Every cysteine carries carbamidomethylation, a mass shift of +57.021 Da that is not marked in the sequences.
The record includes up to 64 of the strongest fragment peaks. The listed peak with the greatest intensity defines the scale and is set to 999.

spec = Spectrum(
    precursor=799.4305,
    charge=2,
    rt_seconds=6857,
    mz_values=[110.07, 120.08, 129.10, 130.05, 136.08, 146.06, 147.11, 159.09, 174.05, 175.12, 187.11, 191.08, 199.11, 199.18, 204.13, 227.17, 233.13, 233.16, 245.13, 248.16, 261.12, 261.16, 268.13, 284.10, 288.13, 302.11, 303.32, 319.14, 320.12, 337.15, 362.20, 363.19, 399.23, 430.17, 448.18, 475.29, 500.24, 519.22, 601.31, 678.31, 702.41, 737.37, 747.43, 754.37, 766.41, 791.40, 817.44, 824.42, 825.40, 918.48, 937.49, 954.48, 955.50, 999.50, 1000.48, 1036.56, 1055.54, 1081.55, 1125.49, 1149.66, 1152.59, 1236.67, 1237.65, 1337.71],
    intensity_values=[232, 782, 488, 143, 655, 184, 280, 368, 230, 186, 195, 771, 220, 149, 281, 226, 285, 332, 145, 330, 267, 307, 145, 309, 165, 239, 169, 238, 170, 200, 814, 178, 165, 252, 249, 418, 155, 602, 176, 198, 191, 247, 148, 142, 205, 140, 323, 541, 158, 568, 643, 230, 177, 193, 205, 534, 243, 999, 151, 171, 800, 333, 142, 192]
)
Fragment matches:
- 147.11: y1 +K
- 248.16: y2 +T
- 363.19: y3 +D
- 737.37: y6 +NFI
- 824.42: y7 +S
- 937.49: y8 +L
- 1036.56: y9 +V
- 1149.66: y10 +L
- 1236.67: y11 +S
- 1337.71: y12 +T
- 261.12: b2 +YP
- 129.10: y1-H2O
- 233.13: a2
- 399.23: internal-PTSL
- 120.08: imm F
- 136.08: imm Y
Peptide: YPTSLVLSNFIDTK
Conf.: 0.99
Modifications: none; Formula: C74H116N16O23; Intensity explained: 31%; Bond coverage: 10 of 13; Order taken from the database: Y1-P2, N9-I11

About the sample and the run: The digesting enzyme was trypsin. Fragmentation used: HCD.